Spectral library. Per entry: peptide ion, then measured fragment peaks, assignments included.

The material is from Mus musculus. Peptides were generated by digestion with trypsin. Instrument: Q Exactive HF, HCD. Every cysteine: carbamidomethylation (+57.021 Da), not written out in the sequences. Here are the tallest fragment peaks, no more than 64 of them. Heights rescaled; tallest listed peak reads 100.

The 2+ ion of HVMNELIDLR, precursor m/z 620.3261
120.080 <17> 129.102 <19> 130.064 <2> 130.086 <7> 131.117 <2> 136.075 <19>
138.066 <9> 143.117 <1> 147.112 <9> 157.132 <2> 158.092 <6>[y1-NH3] 159.077 <2>
159.091 <2> 164.118 <22> 166.060 <2> 169.134 <1> 171.112 <2> 173.091 <2>
173.128 <2> 175.118 <26>[y1] 192.113 <5> 199.179 <2> 201.122 <5>[int ID-CO] 204.131 <2>
209.139 <100>[a2] 209.162 <3> 222.107 <5> 226.119 <1> 226.154 <2> 229.117 <4>[int ID]
237.133 <57>[b2] 237.161 <1> 243.132 <1>[int EL] 246.088 <2>[int MN] 261.122 <2> 271.175 <7>[y2-NH3]
283.141 <2> 284.133 <2> 288.202 <99>[y2] 298.177 <1> 301.186 <5> 304.969 <2>
317.214 <1> 350.163 <18>[b3-H2O] 357.176 <2>[int NEL] 368.174 <2>[b3] 375.131 <6>[int MNE] 386.204 <1>[y3-NH3]
403.229 <3>[y3] 446.254 <2> 488.217 <2>[int MNEL] 516.318 <1>[y4] 601.303 <2> 611.257 <5>[b5]
629.396 <5>[y5] 696.344 <1> 758.435 <2>[y6] 768.434 <2> 769.444 <2> 872.475 <13>[y7]
952.455 <6>[b8] 953.443 <1> 1003.521 <67>[y8] 1102.588 <21>[y9]
Confidence: firm, 99%

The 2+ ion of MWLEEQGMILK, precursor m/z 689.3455
120.080 <3> 129.102 <8>[y1-H2O] 130.065 <10> 130.086 <8>[y1-NH3] 132.080 <7> 136.075 <3>
147.112 <13>[y1] 158.083 <3> 159.058 <22> 159.091 <25>[imm. W] 169.076 <2> 170.059 <4>
187.086 <24> 189.069 <2>[int GM] 197.106 <5> 215.139 <5>[int LE-CO] 225.101 <2> 240.096 <1>[int EQ-H2O]
243.132 <6>[int LE] 245.109 <17> 255.148 <5> 258.108 <2>[int EQ] 259.091 <3>[int EE] 260.195 <10>[y2]
272.174 <10>[int WL-CO] 273.103 <4> 290.131 <100>[a2] 292.127 <2> 300.169 <3>[int WL] 302.152 <6>[int GMI]
304.976 <2> 315.128 <2>[int EQG] 317.125 <4>[int QGM] 318.125 <49>[b2] 352.157 <4> 369.137 <2>
372.176 <4>[int LEE] 373.279 <9>[y3] 385.189 <2> 413.183 <4> 426.159 <4> 428.159 <4>
429.212 <2>[int WLE] 430.209 <2>[int QGMI] 431.210 <7>[b3] 446.167 <3>[int EQGM] 499.214 <2> 504.319 <3>[y4]
541.240 <3> 557.197 <3> 559.252 <2> 561.340 <12>[y5] 575.208 <4> 612.295 <3>
670.287 <3> 672.368 <5>[y6-NH3] 783.360 <2> 800.426 <3>[y7-H2O] 801.377 <4> 818.438 <13>[y7]
929.471 <3>[y8-H2O] 947.481 <26>[y8] 1060.565 <39>[y9] 1246.651 <5>[y10]
Confidence: firm, 99%

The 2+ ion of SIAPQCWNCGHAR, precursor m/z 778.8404
129.102 <5> 147.111 <7> 158.091 <5>[y1-NH3] 159.091 <6>[imm. W] 173.128 <100>[a2] 175.118 <40>[y1]
201.123 <70>[b2] 222.119 <24> 226.118 <50>[int PQ] 244.165 <5>[a3] 246.156 <15>[y2] 272.159 <7>[b3]
304.975 <10> 386.148 <11>[int PQC] 440.236 <7>[y4] 466.928 <4> 530.715 <5>[y8++] 586.229 <5>[y9-NH3++]
600.266 <10>[y5] 625.746 <7> 643.266 <44>[y10++] 679.288 <5> 714.308 <26>[y6] 715.409 <26>
737.693 <5> 762.402 <8> 780.467 <68> 900.387 <31>[y7] 1060.418 <55>[y8] 1171.458 <7>[y9-NH3]
1188.466 <20>[y9] 1285.529 <43>[y10] 1357.538 <7>
Confidence: firm, 99%

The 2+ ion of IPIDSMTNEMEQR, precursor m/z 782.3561
126.054 <3> 129.102 <16> 130.086 <3> 136.075 <2> 137.826 <2> 143.118 <2>
147.112 <7> 171.112 <2> 175.118 <14>[y1] 183.148 <100>[a2] 183.167 <3> 197.127 <2>
200.137 <2> 211.143 <57>[b2] 212.102 <2> 215.138 <5> 217.081 <2> 229.118 <2>[int ID]
240.132 <6> 241.116 <6> 243.130 <2> 244.090 <2>[int NE] 286.142 <6> 303.176 <22>[y2]
304.955 <2> 324.225 <3>[b3] 326.131 <2> 326.170 <37>[int PID] 327.168 <2> 346.121 <2>
368.189 <2> 375.204 <18> 395.188 <8> 413.141 <2> 413.199 <16>[int PIDS] 432.217 <7>[y3]
439.252 <5>[b4] 468.245 <5> 526.281 <2>[b5] 544.239 <2>[int PIDSM] 563.257 <14>[y4] 581.329 <2>
612.308 <2> 627.285 <2> 692.299 <7>[y5] 716.806 <3>[y12-H2O++] 725.814 <14>[y12++] 806.334 <14>[y6]
807.351 <2> 862.442 <2> 889.371 <2>[y7-H2O] 907.388 <38>[y7] 992.510 <25> 1038.433 <19>[y8]
1107.459 <2>[y9-H2O] 1125.461 <39>[y9] 1206.577 <2> 1207.578 <2> 1222.459 <3> 1223.466 <5>[y10-NH3]
1240.486 <80>[y10] 1353.573 <37>[y11] 1450.624 <14>[y12] 1451.598 <3>
Confidence: firm, 99%